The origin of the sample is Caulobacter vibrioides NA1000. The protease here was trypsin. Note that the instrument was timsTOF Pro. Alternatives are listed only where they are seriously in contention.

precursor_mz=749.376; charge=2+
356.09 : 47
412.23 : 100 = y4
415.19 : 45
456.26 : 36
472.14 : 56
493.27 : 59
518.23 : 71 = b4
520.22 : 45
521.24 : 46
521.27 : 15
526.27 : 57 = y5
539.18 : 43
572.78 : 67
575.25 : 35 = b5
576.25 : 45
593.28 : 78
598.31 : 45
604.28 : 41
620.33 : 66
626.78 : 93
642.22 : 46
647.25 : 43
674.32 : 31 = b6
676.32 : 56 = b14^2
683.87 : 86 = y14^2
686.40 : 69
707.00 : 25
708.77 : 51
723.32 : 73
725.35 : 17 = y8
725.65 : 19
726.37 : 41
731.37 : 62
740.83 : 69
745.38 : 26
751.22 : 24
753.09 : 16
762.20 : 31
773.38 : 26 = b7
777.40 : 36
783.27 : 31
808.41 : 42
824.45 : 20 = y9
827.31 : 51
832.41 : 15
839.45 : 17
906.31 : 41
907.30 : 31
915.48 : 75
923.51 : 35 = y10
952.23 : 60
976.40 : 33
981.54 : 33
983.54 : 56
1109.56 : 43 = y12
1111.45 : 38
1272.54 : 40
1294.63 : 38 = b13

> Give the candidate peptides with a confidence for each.
#1 MEKEGVVGAANHAGK, very strong

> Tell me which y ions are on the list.
y4, y5, y8, y9, y10, y12 and y14.

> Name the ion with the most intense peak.
m/z 412.23: y4, the last 4 residues (HAGK), charge 1+.